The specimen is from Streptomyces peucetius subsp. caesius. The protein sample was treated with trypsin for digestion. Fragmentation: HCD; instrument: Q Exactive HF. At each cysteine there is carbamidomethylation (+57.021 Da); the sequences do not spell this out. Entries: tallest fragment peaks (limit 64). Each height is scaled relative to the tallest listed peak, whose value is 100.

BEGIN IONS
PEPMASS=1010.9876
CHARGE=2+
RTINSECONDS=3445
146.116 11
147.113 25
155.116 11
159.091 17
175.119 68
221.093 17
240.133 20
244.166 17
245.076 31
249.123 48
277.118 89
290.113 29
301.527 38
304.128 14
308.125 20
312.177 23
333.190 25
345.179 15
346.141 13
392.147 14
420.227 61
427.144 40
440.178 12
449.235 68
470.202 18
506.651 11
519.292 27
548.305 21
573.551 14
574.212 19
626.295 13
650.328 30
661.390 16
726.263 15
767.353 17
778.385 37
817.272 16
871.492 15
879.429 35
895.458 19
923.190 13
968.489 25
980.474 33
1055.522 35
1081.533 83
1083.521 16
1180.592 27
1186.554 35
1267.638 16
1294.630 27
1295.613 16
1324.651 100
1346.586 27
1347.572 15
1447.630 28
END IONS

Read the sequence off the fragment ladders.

The precursor's neutral mass is 2019.961 Da, given m/z 1010.9876 and charge 2+.

Start at 19.018 (water plus a proton) and follow the y series from the C-terminus:
y1 147.113: +128.095 = K
y2 333.190: +186.077 = W
y3 420.227: +87.037 = S
y4 519.292: +99.065 = V
y5 650.328: +131.036 = M
y(n) 778.385: +128.057 = perhaps Q, or A + G (order unknown)
y(n) 879.429: +101.044 = T
y(n) 980.474: +101.045 = T
y(n) 1081.533: +101.059 = T
y(n) 1180.592: +99.059 = V
y(n) 1267.638: +87.046 = S
y(n) 1324.651: +57.013 = G
MH+ - last y ion: 696.32 = unidentified residues

b series | from N-terminus | start H+ (1.007):
b2 277.118: +276.111 = perhaps E + F (order unknown)
b3 440.178: +163.060 = Y

b 440.178 plus y 1324.651 differs from the neutral mass plus two protons by 257.15 = perhaps E + K, or R + T (order unknown)

The steps fix [276.111 Da]Y[257.15 Da]GSVTTT[128.057 Da]MVSWK, where a mass stands for residues that they leave open.

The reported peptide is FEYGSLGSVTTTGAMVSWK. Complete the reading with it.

FE accounts for the 276.111 gap (calc. 276.111).
GSL accounts for the 257.15 gap (calc. 257.138).
GA accounts for the 128.057 gap (calc. 128.059).
Its calculated mass is 2019.961 Da, and the precursor gives 2019.961.

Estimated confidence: 99%
Annotation: y1 147.113 | immonium W 159.091 | YG internal 221.093 | a2 249.123 | b2 277.118 | YGS-H2O internal 290.113 | YGS internal 308.125 | y2 333.190 | y3 420.227 | b3 440.178 | y4 519.292 | y5 650.328 | y7 778.385 | y8 879.429 | y9 980.474 | y10 1081.533 | y11 1180.592 | y12 1267.638 | y13 1324.651